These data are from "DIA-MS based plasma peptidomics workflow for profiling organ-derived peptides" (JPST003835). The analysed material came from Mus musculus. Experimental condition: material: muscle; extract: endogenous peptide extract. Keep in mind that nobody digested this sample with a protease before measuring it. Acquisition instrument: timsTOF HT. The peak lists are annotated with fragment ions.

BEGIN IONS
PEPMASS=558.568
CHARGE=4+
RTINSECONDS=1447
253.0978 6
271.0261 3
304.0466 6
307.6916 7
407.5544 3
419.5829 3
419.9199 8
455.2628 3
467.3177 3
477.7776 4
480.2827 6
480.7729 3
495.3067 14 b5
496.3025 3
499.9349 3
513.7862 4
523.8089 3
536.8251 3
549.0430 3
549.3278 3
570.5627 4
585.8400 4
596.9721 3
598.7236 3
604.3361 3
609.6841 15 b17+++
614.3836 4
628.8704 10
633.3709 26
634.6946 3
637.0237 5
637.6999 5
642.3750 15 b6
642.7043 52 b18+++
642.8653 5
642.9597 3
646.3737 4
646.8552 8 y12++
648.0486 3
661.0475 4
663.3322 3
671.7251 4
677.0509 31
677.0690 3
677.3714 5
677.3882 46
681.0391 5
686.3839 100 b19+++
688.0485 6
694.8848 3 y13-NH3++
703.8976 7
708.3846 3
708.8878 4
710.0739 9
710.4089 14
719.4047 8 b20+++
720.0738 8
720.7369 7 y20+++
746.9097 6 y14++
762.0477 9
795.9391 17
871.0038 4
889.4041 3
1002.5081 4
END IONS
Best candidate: APRAVFPSIVGRPRHQGVMVG
Match confidence: 90%
Other candidates: -
Chemical formula: C99H163N33O24S
Monoisotopic mass: 2230.2269 Da
Bonds covered: 9 of 20
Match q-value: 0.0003
Observed mass: 2230.243 Da
Stretches of unproven order: P2-V5, S8-I9, V10-G17